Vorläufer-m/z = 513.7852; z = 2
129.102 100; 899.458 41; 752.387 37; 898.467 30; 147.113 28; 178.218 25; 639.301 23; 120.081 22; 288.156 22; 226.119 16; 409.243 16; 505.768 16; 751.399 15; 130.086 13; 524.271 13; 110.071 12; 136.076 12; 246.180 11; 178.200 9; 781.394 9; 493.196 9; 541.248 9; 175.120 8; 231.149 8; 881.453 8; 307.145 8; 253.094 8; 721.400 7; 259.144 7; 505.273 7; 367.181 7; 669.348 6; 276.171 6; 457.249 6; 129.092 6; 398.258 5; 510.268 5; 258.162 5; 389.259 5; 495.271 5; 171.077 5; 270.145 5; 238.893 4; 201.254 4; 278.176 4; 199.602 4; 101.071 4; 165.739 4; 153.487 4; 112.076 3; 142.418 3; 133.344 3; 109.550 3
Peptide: KFINDYVK
Confidence: firm
Modifications: none | Calculated monoisotopic mass: 1025.5546 Da | Cleavages seen: 7 of 7 | Measured neutral mass: 1025.556 Da | Order taken from the database: none
Fragment matches:
129.102 100 <y_1-18>; 899.458 41 <n/a>; 752.387 37 <n/a>; 898.467 30 <y_7>; 147.113 28 <y_1>; 178.218 25 <n/a>; 639.301 23 <n/a>; 120.081 22 <immonium F>; 288.156 22 <n/a>; 226.119 16 <n/a>; 409.243 16 <y_3>; 505.768 16 <n/a>; 751.399 15 <y_6>; 130.086 13 <y_1-17>; 524.271 13 <y_4>; 110.071 12 <n/a>; 136.076 12 <immonium Y>; 246.180 11 <y_2>; 178.200 9 <n/a>; 781.394 9 <b_6>; 493.196 9 <n/a>; 541.248 9 <n/a>; 175.120 8 <n/a>; 231.149 8 <n/a>; 881.453 8 <n/a>; 307.145 8 <n/a>; 253.094 8 <n/a>; 721.400 7 <n/a>; 259.144 7 <b_2-17>; 505.273 7 <p-17^2>; 367.181 7 <n/a>; 669.348 6 <n/a>; 276.171 6 <b_2>; 457.249 6 <n/a>; 129.092 6 <n/a>; 398.258 5 <n/a>; 510.268 5 <n/a>; 258.162 5 <b_2-18>; 389.259 5 <b_3>; 495.271 5 <n/a>; 171.077 5 <n/a>; 270.145 5 <n/a>; 238.893 4 <n/a>; 201.254 4 <n/a>; 278.176 4 <n/a>; 199.602 4 <n/a>; 101.071 4 <n/a>; 165.739 4 <n/a>; 153.487 4 <n/a>; 112.076 3 <n/a>; 142.418 3 <n/a>; 133.344 3 <n/a>; 109.550 3 <n/a>

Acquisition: The biological material was derived from Macaca mulatta. Experimental condition: material: depleted plasma; health: cortical injury of primary motor cortex; time: 14 days after injury (before second infusion). Proteolysis was carried out with trypsin. Acquisition details: instrument Orbitrap Fusion Lumos, fragmentation HCD.